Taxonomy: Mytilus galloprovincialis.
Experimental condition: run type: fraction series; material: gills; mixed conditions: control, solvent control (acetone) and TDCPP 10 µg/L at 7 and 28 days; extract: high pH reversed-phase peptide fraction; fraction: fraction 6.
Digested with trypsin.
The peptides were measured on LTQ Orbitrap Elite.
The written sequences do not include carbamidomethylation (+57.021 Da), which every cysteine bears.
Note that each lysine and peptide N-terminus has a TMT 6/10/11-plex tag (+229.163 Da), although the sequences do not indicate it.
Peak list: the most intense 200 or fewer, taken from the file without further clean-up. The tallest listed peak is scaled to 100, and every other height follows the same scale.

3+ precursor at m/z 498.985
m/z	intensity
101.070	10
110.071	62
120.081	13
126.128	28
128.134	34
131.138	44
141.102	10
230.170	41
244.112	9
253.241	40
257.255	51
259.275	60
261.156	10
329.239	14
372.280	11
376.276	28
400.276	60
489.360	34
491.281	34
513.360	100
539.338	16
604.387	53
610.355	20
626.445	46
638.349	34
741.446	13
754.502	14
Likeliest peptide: VALIQHDLK
Probability: 0.99
Modified residues: only the fixed ones; Elemental formula: C63[13C]8H121N15[15N]2O17; Share of listed intensity explained: 68%; Bond coverage: 8 of 8; Precursor neutral mass: 1493.933 Da
Annotation: 101.070: immonium Q | 110.071: immonium H | 126.128: reporter ion | 128.134: reporter ion | 131.138: reporter ion | 230.170: whole tag | 329.239: b1 | 372.280: a2 | 376.276: y1 | 400.276: b2 | 489.360: y2 | 513.360: b3 | 539.338: y7-H2O 2+ | 604.387: y3 | 626.445: b4 | 741.446: y4 | 754.502: b5